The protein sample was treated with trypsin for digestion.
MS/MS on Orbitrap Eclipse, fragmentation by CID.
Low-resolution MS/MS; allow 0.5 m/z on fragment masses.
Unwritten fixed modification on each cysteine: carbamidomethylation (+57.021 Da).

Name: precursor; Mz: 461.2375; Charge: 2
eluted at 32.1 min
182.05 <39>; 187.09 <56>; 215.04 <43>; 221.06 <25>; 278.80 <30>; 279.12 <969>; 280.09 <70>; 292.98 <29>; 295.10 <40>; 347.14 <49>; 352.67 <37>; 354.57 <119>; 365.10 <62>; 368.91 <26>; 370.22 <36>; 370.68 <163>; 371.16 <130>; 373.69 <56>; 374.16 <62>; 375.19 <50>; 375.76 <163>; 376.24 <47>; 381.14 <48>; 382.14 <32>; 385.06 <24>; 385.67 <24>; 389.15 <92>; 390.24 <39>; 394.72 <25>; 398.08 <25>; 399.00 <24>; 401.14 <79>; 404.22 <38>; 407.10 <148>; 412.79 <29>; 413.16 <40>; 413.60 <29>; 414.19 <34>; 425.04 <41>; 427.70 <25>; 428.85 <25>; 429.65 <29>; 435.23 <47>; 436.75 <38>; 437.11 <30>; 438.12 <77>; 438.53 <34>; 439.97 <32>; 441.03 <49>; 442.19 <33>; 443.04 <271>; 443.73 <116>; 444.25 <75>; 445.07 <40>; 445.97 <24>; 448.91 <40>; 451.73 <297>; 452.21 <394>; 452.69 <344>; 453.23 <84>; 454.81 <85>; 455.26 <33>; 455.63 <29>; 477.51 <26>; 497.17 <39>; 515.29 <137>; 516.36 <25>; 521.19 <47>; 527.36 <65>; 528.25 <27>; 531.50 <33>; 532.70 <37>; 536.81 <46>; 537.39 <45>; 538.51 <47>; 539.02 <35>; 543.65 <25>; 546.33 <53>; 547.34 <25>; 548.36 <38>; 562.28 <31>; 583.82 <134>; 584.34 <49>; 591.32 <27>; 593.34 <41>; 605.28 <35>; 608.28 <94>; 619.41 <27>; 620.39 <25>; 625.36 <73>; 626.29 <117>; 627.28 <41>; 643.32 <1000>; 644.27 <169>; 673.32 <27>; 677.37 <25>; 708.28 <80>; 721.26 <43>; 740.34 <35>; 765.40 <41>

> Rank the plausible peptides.
VTLSNQPY
Assignment confidence: 99%

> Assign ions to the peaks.
- y1+, 182.05
- y2+, 279.12
- y3-H2O+, 389.15
- b4+, 401.14
- y3+, 407.10
- precursor-H2O++, 452.21
- b5+, 515.29
- b5+ 13C, 516.36
- y4+, 521.19
- y5+, 608.28
- b6-H2O+, 625.36
- b6-NH3+, 626.29
- b6-NH3+ 13C, 627.28
- b6+, 643.32
- b6+ 13C, 644.27
- b7+, 740.34

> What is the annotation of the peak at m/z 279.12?
mz=279.12; ion=y2+; description=the last 2 residues (PY), charge 1+

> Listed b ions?
b4, b5, b6 and b7.

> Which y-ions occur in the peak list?
y1, y2, y3, y4 and y5.

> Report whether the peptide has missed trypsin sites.
No.